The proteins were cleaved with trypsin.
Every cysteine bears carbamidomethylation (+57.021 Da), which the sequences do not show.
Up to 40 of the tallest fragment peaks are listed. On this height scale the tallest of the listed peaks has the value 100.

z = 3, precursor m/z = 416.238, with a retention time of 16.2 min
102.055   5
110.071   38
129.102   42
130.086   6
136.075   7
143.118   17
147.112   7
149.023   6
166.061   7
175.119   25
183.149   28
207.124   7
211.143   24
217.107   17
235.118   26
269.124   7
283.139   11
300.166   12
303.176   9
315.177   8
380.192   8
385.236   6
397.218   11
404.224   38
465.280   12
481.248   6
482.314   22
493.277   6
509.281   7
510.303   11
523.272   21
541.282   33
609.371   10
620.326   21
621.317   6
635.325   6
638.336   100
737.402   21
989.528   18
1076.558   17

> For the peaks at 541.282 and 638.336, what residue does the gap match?
The interval measures 97.054 and matches proline (P), residue mass 97.053.

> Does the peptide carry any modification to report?
None to report.

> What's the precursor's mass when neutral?
1245.692 Da, which is the difference m/z − 1.00728 multiplied by 3.

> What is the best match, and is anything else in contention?
KGNPIVPHTAGR
Conf.: 0.99

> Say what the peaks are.
110.07: immonium H | 175.12: y(1) | 183.15: PI-CO internal | 207.12: PH-CO internal | 211.14: PI internal | 235.12: PH internal | 269.12: GNP internal | 283.14: b(3)-NH3 | 300.17: b(3) | 303.18: y(3) | 380.19: b(4)-NH3 | 397.22: b(4) | 404.22: y(4) | 493.28: b(5)-NH3 | 510.30: b(5) | 523.27: y(5)-H2O | 541.28: y(5) | 609.37: b(6) | 620.33: y(6)-H2O | 638.34: y(6) | 737.40: y(7)